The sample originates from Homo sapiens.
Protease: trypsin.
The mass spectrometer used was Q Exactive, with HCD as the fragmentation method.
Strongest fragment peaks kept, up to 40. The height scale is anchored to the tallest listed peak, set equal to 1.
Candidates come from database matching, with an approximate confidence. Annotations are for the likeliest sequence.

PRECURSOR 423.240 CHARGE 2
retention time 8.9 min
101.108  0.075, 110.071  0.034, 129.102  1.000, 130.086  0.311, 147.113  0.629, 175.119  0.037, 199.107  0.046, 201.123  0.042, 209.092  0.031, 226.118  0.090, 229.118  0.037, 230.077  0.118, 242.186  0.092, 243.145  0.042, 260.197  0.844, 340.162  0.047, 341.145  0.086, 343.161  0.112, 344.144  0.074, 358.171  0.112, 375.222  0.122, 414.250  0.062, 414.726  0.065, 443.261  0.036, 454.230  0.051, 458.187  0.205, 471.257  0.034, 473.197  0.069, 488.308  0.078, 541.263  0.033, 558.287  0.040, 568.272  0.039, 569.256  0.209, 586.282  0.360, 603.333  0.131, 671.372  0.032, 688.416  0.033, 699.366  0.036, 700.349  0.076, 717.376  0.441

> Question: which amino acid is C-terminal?
Lysine, symbol K.

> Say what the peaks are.
101.11: a1, 129.10: y1-18, 130.09: y1-17, 147.11: y1, 201.12: internal DI-28, 226.12: b2-17, 229.12: internal DI, 230.08: internal ND, 242.19: y2-18, 243.15: b2, 260.20: y2, 340.16: b3-18, 341.15: b3-17, 343.16: internal NDI, 344.14: internal DID, 358.17: b3, 375.22: y3, 414.73: precursor-17^2+, 443.26: a4, 454.23: b4-17, 458.19: internal NDID, 471.26: b4, 488.31: y4, 558.29: a5, 568.27: b5-18, 569.26: b5-17, 586.28: b5, 603.33: y5, 671.37: a6, 699.37: b6, 700.35: y6-17, 717.38: y6

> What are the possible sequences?
KNDIDLK
Posterior probability: 0.99

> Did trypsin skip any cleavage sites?
The peptide has 1, after K1.

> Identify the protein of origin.
Beta-1,3-glucosyltransferase (B3GLCT, Q6Y288), residues 50 to 56.

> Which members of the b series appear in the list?
b2, b3, b4, b5 and b6.